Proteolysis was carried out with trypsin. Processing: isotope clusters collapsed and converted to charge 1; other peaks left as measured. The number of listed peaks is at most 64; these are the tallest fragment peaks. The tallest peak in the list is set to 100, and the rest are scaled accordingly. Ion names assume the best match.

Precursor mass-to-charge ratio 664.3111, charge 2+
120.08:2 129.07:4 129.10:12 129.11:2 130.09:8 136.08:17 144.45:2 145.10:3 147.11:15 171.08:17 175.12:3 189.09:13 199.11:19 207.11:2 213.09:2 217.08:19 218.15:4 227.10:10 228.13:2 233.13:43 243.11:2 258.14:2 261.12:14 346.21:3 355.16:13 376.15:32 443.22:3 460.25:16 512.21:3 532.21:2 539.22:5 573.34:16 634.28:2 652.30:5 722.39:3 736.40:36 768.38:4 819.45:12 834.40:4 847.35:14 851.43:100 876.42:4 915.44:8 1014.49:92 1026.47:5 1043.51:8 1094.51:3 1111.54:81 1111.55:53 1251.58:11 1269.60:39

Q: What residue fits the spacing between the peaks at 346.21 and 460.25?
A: The two peaks differ by 114.04; this matches asparagine (N), residue mass 114.04.

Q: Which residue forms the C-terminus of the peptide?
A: Lysine, written K.

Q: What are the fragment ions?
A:
y7 851.43
y8 1014.49
y9 1111.54
PY-CO internal 233.13
y6 736.40
DPY internal 376.15
b2 217.08
Y immonium 136.08
y4 460.25
y5 573.34
y1 147.11
PY internal 261.12
a2 189.09
y1-H2O 129.10
y1-NH3 130.09
PYDY internal 539.22
PYDYL internal 652.30
y2 218.15
y7-NH3 834.40
y3 346.21
y9-NH3 1094.51
y4-NH3 443.22
NQ internal 243.11
DP internal 213.09

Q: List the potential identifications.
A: TDPYDYLNQAK
Confidence: confident, 99%